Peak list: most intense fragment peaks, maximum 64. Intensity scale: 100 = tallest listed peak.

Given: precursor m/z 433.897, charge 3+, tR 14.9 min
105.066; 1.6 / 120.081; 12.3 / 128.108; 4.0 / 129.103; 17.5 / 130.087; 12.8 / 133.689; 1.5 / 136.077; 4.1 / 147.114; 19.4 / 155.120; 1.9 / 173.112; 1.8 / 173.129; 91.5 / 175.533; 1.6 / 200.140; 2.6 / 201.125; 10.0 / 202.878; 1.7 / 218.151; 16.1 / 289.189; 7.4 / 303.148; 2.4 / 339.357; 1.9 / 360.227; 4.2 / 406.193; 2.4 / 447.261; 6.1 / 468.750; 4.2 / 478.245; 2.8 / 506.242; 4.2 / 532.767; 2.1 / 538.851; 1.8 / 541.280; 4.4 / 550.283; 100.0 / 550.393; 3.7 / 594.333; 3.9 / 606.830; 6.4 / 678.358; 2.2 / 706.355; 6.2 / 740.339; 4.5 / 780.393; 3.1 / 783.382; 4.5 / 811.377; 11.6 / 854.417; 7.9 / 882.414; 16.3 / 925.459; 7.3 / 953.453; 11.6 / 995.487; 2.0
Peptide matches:
1. SIYRGEFSAAAK, 99%
Mods: none | Chemical formula: C58H90N16O18 | Share of listed intensity explained: 78% | Observed mass: 1298.669 Da
Annotated peaks: 147.11 (y1) | 218.15 (y2) | 289.19 (y3) | 360.23 (y4) | 447.26 (y5) | 594.33 (y6) | 780.39 (y8) | 468.75 (y9²⁺) | 550.28 (y10²⁺) | 606.83 (y11²⁺) | 201.13 (b2) | 706.36 (b6) | 129.10 (y1-H2O) | 130.09 (y1-NH3) | 200.14 (y2-H2O) | 541.28 (y10-H2O²⁺) | 532.77 (b10-H2O²⁺) | 173.13 (a2) | 678.36 (a6) | 506.24 (YRGE internal) | 120.08 (imm F) | 136.08 (imm Y)

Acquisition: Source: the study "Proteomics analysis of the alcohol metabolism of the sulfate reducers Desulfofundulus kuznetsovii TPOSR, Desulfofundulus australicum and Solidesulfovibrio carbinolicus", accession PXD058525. Experimental condition: material: cells; genotype: wild type; treatment: electron donor: ethanol; dose: 20 mM; medium: sulfate basal medium with cobalt and vitamin B12; time: mid-exponential phase. For digestion, trypsin was used. Tandem mass spectra were obtained on Orbitrap Exploris 480 by means of HCD fragmentation.